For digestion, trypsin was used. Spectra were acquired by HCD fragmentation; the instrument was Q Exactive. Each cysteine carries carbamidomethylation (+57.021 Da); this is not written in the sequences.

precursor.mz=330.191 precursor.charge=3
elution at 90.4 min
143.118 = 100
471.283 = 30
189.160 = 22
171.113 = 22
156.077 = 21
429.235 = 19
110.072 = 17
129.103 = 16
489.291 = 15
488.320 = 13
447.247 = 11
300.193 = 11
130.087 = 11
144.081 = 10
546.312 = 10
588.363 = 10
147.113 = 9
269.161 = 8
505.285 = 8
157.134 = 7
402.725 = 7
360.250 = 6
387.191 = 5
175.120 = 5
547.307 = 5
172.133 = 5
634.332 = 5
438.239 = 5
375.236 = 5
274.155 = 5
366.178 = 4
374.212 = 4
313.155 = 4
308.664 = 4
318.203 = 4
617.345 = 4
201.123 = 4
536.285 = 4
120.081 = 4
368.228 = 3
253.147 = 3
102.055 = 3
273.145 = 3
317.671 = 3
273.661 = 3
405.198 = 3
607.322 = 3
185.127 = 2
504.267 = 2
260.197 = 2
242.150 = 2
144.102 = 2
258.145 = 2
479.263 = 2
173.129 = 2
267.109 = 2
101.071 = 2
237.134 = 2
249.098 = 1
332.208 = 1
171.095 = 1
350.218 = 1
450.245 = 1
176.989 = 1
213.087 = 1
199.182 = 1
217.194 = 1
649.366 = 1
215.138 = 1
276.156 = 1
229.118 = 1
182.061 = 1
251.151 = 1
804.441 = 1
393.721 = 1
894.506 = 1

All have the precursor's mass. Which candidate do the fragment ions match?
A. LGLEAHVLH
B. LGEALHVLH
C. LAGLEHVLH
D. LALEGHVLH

C, which is LAGLEHVLH.

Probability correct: 99%
What each peak is: 156.077 y1, 429.235 y8-H2O++, 110.072 Imm-H, 269.161 y2, 505.285 y4, 157.134 a2, 402.725 y7++, 634.332 y5, 438.239 y8++, 366.178 internal EHV, 374.212 y6++, 308.664 y5-H2O++, 368.228 y3, 253.147 y4++, 102.055 Imm-E, 317.671 y5++, 185.127 b2, 242.150 b3, 479.263 internal LEHV, 350.218 y3-H2O, 251.151 y2-H2O, 804.441 y7, 393.721 y7-H2O++